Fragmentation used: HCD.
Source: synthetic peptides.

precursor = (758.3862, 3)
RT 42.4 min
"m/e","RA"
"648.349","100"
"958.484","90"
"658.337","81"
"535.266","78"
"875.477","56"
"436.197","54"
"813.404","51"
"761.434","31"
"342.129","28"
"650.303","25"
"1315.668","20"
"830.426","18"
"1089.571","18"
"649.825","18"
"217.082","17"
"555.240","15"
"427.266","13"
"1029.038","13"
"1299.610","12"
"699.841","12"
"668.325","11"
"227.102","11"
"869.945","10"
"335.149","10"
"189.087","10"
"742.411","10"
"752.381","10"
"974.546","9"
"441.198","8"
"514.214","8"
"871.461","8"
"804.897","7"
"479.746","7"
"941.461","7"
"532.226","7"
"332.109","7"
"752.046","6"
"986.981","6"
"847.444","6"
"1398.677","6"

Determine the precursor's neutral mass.
Result 2272.137 Da; calc: (m/z − 1.00728) × 3.

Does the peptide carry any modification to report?
The answer is yes: carbamidomethylation on C19.

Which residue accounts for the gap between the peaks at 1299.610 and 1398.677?
The observed gap, 99.067, agrees with the residue mass of valine (V), 99.068.

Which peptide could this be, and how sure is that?
SEDSIKGLQPEDVNLLVTC(cam)R
Probability: 0.99

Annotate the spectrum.
189.09 (a2); 217.08 (b2); 227.10 (PE internal); 332.11 (b3); 335.15 (y2); 342.13 (PED internal); 427.27 (KGLQ internal); 436.20 (y3); 441.20 (PEDV internal); 479.75 (b9(2+)); 514.21 (b5-18); 532.23 (b5); 535.27 (y4); 555.24 (PEDVN internal); 648.35 (y5); 649.83 (y11-17(2+)); 650.30 (b12(2+)); 658.34 (y11(2+)); 668.33 (PEDVNL internal); 699.84 (b13(2+)); 752.38 (p-18(3+)); 761.43 (y6); 804.90 (b15-17(2+)); 813.40 (b15(2+)); 830.43 (b8); 869.95 (b16(2+)); 871.46 (y15(2+)); 875.48 (y7); 941.46 (b9-17); 958.48 (b9); 974.55 (y8); 1029.04 (y18(2+)); 1089.57 (y9); 1299.61 (b12); 1315.67 (y11); 1398.68 (b13)

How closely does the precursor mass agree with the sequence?
Calculation gives m/z 758.3862, hence an error of -0.1 ppm.

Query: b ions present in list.
b2, b3, b5, b8, b9, b12, b13, b15 and b16.

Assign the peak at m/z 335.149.
For m/z 335.149, the assignment is y2: the last 2 residues (CR), charge 1+.

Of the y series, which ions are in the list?
y2, y3, y4, y5, y6, y7, y8, y9, y11, y15 and y18.